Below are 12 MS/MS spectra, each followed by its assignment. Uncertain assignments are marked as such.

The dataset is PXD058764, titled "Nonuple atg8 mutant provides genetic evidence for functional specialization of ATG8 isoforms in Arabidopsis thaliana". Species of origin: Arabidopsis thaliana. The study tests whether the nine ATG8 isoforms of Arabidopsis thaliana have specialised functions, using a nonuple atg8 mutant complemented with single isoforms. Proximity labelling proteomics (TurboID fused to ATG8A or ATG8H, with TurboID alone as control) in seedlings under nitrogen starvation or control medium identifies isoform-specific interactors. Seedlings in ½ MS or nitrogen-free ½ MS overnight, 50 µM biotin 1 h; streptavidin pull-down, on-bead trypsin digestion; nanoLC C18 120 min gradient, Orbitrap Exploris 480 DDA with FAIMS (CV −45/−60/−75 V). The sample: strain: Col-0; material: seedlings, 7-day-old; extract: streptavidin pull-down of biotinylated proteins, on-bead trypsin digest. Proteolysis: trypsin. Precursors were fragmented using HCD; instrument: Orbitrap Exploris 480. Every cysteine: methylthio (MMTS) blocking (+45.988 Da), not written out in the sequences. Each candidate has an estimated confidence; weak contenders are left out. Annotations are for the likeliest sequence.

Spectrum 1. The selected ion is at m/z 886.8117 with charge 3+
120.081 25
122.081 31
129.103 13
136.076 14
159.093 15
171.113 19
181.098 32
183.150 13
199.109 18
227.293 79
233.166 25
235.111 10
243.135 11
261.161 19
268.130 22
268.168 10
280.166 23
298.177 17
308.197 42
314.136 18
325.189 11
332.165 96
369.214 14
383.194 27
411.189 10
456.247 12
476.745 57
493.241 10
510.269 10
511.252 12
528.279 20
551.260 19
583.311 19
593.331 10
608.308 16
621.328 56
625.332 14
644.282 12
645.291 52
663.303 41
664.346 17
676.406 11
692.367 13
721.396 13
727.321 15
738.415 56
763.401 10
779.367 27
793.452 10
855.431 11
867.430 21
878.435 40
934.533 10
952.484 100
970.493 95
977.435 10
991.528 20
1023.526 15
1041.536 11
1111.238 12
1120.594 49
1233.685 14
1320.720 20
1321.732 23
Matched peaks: none made
Proposed sequence: unknown

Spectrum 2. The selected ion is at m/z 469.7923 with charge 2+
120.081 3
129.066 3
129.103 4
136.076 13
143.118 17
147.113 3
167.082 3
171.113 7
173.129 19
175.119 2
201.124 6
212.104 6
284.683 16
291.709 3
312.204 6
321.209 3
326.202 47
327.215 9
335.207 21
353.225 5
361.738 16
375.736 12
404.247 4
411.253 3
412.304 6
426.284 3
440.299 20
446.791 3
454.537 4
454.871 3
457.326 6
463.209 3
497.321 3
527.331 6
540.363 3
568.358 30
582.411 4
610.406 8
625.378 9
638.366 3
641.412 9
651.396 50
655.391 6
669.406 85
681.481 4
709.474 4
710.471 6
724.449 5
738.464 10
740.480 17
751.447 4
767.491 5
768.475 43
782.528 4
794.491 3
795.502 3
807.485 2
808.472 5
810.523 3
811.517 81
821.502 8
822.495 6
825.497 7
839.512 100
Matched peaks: none made
Proposed sequence: none found

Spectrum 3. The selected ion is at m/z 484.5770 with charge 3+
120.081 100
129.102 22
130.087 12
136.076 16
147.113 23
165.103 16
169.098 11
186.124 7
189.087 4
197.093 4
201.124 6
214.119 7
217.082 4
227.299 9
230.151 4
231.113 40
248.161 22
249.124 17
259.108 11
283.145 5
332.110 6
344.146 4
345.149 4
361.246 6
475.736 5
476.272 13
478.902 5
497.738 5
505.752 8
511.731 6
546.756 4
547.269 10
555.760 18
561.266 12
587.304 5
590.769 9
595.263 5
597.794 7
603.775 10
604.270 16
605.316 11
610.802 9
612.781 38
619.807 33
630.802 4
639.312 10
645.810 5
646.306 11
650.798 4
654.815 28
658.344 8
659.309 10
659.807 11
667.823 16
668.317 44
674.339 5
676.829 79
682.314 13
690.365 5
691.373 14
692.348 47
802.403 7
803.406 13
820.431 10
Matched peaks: none made
Proposed sequence: not identified

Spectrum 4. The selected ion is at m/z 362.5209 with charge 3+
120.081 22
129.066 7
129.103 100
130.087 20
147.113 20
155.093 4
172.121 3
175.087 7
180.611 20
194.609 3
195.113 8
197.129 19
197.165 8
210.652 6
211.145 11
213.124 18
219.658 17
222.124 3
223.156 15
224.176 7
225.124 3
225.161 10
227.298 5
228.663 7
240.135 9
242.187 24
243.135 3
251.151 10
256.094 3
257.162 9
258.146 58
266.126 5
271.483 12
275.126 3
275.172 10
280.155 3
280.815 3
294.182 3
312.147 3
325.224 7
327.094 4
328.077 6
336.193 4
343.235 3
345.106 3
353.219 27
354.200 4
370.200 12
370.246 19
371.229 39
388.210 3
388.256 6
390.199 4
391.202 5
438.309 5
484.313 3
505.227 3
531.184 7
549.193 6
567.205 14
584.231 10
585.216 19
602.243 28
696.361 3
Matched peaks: none made
Proposed sequence: unassigned

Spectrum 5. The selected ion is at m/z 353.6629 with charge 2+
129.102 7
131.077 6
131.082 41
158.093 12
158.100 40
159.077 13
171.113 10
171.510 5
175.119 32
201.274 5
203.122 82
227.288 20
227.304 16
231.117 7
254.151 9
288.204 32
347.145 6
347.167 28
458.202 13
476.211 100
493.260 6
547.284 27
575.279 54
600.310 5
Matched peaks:
y6: 575.28
y1-H2O: 129.10
Proposed sequence: MGENGAK
Estimated confidence: 60%
Also possible: none close

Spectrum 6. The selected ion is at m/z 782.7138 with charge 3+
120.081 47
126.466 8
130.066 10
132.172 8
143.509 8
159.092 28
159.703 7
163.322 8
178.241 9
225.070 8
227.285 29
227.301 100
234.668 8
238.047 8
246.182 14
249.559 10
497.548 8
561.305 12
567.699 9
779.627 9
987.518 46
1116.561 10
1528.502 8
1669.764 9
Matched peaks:
F immonium: 120.08
y8: 987.52
W immonium: 159.09
y2: 246.18
y4: 561.31
y9: 1116.56
b15-NH3: 1669.76
Proposed sequence: VGDSLNPDVWFEPTEVWEVK
Estimated confidence: 60%
Also possible: none close

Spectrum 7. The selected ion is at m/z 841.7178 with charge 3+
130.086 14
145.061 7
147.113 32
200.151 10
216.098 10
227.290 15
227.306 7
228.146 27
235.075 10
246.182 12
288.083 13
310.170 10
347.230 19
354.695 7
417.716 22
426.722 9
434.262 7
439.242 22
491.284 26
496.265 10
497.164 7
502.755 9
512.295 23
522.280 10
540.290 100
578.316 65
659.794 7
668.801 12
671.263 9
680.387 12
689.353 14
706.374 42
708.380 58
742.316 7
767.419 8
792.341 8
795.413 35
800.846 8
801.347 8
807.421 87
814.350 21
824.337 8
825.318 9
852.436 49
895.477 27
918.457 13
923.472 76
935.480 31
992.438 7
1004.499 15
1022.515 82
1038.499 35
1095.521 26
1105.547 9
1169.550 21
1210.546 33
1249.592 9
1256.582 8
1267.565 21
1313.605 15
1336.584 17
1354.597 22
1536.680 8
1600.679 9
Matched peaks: none made
Proposed sequence: unknown

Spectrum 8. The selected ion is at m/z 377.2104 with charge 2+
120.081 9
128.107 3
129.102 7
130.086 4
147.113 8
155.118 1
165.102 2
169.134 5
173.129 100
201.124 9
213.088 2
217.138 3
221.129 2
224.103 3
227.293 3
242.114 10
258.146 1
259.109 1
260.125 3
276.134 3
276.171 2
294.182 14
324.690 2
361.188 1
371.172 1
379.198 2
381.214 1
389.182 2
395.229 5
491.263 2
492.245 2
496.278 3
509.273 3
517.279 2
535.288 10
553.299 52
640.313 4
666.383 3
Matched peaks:
a2: 173.13
y5: 553.30
y2: 294.18
y5-H2O: 535.29
int(GTT-H2O): 242.11
b2: 201.12
F immonium: 120.08
y1: 147.11
y1-H2O: 129.10
y3: 395.23
y1-NH3: 130.09
y6: 666.38
y4: 496.28
int(GTT): 260.13
y2-H2O: 276.17
y6-H2O++: 324.69
b3: 258.15
Proposed sequence: SLGTTFK
Estimated confidence: 95%
Also possible: none close
Modified residues: none | Molecular formula: C34H56N8O11 | Calculated mass: 752.4069 Da | Explained intensity: 83% | Backbone bonds with an ion: 6 of 6 | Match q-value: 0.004 | Source protein: ATP synthase protein MI25 (ATP4, Q04613) | Residues the ladder does not order: none

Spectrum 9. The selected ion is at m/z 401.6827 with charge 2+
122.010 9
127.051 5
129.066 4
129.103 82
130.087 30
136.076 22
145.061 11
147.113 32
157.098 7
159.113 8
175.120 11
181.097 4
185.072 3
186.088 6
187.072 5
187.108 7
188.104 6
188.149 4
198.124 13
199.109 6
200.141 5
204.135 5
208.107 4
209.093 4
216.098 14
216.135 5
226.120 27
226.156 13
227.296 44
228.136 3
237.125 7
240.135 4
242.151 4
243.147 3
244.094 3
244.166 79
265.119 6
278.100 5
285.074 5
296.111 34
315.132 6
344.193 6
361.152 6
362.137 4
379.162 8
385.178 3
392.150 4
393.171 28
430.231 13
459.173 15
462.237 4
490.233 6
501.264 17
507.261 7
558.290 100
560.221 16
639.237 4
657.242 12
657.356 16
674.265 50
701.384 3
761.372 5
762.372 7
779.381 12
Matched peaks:
y1-H2O: 129.10
y6: 674.27
y1: 147.11
y1-NH3: 130.09
prec-NH3++: 393.17
y6-NH3: 657.24
y2-NH3: 187.11
y5-H2O: 507.26
b2: 278.10
y2: 204.14
b6-NH3: 639.24
Proposed sequence: KCSFSGK
Estimated confidence: 45%
Also possible: none close

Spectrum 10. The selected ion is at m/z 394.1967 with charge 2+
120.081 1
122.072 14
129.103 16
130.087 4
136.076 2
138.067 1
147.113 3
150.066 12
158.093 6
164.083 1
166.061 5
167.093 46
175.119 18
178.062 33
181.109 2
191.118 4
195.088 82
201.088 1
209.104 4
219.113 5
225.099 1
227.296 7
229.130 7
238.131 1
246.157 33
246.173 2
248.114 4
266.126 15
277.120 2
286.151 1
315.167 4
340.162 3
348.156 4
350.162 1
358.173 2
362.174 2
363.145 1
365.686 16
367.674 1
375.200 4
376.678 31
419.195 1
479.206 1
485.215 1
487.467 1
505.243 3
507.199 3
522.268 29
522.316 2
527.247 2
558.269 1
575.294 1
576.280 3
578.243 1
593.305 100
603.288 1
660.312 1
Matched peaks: none made
Proposed sequence: not identified

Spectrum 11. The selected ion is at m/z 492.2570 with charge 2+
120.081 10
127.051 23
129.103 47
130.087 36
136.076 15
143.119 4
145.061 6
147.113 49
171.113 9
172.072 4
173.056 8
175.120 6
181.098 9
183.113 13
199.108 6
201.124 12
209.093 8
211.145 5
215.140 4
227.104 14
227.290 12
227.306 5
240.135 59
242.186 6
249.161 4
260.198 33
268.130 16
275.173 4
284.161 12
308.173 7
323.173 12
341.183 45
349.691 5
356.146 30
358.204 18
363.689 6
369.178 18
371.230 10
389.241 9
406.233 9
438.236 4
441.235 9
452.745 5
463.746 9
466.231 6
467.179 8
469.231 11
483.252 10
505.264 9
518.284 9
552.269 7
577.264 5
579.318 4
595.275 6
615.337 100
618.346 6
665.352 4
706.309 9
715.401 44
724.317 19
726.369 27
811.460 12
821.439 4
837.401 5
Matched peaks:
y1: 147.11
y1-H2O: 129.10
y1-NH3: 130.09
y2: 260.20
b6: 724.32
Y immonium: 136.08
prec-H2O++: 483.25
y3-H2O: 371.23
y3: 389.24
y4: 518.28
b6-H2O: 706.31
int(SYSE): 467.18
y2-H2O: 242.19
b5: 595.28
b2-NH3: 199.11
b4: 466.23
b7: 837.40
b5-H2O: 577.26
a4: 438.24
Proposed sequence: KSYSEELK
Estimated confidence: 70%
Also possible: none close

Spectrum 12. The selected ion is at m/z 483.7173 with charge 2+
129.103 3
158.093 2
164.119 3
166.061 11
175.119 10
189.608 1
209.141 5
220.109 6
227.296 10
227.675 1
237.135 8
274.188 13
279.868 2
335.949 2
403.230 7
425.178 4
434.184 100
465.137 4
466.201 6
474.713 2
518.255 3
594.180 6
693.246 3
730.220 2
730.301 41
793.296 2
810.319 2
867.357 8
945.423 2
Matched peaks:
y6++: 434.18
y5: 730.30
y1: 175.12
b2: 237.14
y6: 867.36
a2: 209.14
y6-H2O++: 425.18
prec-H2O++: 474.71
y1-NH3: 158.09
Proposed sequence: VHDCYKR
Estimated confidence: 55%
Also possible: none close